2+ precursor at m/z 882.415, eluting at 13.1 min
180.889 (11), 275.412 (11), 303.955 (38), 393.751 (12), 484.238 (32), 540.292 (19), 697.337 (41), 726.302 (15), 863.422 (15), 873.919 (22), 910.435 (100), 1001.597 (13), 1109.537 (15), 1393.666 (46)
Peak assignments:
910.435: y8
1393.666: y12
697.337: y12^2
484.238: internal-PEEK
540.292: y4
Peptide call: GPSEPEEKPASDVHER
Conf.: strong, 90%
Molecular formula: C73H114N22O29
Organism: Mus musculus
Observed mass: 1762.815 Da
Order taken from the database: G1-E4, P5-K8, P9-D12, V13-R16

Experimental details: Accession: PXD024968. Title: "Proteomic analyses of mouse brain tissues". The material is from Mus musculus. Protease: trypsin. MS instrument: Q Exactive HF | fragmentation: HCD.